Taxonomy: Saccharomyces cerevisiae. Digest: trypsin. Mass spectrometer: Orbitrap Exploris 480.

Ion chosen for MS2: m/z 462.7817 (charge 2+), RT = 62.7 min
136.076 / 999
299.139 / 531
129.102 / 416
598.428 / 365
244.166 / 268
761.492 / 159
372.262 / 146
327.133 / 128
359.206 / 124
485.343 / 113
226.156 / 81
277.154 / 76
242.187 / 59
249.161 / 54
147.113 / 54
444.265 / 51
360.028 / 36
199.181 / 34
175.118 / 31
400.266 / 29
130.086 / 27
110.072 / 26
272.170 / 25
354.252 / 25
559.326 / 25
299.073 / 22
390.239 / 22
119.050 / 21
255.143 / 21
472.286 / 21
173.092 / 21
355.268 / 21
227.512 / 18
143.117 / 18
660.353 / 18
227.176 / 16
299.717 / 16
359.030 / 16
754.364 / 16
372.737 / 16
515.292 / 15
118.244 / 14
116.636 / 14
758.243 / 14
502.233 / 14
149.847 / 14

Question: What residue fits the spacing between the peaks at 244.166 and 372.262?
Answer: The separation is 128.096, consistent with lysine (K) at residue mass 128.095.

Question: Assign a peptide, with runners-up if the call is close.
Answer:
1. YYLIKPK [0.99]

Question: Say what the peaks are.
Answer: 147.113 -> y1, 244.166 -> y2, 372.262 -> y3, 485.343 -> y4, 598.428 -> y5, 299.717 -> y5^2, 761.492 -> y6, 327.133 -> b2, 129.102 -> y1-H2O, 130.086 -> y1-NH3, 226.156 -> y2-H2O, 354.252 -> y3-H2O, 372.737 -> y6-NH3^2, 299.139 -> a2, 199.181 -> int. LI-CO, 227.176 -> int. LI, 242.187 -> int. IK, 249.161 -> int. YL-CO, 277.154 -> int. YL, 355.268 -> int. LIK, 390.239 -> int. YLI, 136.076 -> Y immonium

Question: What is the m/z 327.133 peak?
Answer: The ion observed at m/z 327.133 is b2. It represents the first 2 residues (YY), charge 1+.

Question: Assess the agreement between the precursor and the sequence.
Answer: From the calculated m/z, 462.7813, an error of +0.9 ppm follows.

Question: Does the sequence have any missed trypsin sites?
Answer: None present.